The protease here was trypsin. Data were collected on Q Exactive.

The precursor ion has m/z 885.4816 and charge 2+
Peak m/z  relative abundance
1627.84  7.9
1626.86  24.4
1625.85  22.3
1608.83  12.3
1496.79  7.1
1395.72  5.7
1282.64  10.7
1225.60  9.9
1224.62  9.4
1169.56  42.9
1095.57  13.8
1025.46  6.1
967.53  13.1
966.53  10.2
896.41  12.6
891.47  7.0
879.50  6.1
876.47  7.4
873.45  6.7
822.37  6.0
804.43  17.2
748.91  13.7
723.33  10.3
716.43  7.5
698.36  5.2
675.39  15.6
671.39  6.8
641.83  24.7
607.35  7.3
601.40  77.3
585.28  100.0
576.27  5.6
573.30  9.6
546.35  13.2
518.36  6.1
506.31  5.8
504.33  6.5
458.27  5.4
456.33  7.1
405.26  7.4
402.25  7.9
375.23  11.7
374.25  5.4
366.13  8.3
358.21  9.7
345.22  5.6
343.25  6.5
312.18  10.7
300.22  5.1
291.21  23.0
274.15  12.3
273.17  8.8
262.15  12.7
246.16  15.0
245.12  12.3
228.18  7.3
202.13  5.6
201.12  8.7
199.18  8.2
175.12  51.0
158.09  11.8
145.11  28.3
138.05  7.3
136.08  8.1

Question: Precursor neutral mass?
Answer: From (m/z − 1.00728) × 2 we get 1768.949 Da.

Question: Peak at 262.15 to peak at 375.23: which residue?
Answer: The spacing of 113.08 matches leucine or isoleucine (L/I), whose residue mass is 113.08.

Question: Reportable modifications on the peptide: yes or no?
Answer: Yes: an iTRAQ 4-plex tag on the N-terminus and an iTRAQ 4-plex tag on K2.

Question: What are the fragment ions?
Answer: y1 at 175.12 | y2 at 262.15 | y3 at 375.23 | y5 at 601.40 | y6 at 716.43 | y8 at 966.53 | y9 at 1095.57 | y10 at 1224.62 | y11(2+) at 748.91 | b1 at 274.15 | b2 at 546.35 | b3 at 675.39 | b4 at 804.43 | b5 at 891.47 | b7 at 1169.56 | b7(2+) at 585.28 | b8 at 1282.64 | b8(2+) at 641.83 | b9 at 1395.72 | b9(2+) at 698.36 | y1-17 at 158.09 | y2-17 at 245.12 | y3-17 at 358.21 | b5-18 at 873.45 | b7-18(2+) at 576.27 | a1 at 246.16 | a2 at 518.36 | precursor-18(2+) at 876.47 | int LS at 201.12 | int SYD at 366.13 | int K[+144.1021]E-28 at 374.25 | int K[+144.1021]E at 402.25 | Y immonium at 136.08 | cleaved tag at 145.11

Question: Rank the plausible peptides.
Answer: [+144.1021]-EK[+144.1021]EESYDLILSR
How sure: 99%

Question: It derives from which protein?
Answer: Glutathione S-transferase A4 (Gsta4, P24472), residues 116 to 127.

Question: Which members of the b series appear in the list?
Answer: b1, b2, b3, b4, b5, b7, b8 and b9.

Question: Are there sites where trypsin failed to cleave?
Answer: Missed cleavage count: 1; located after K2.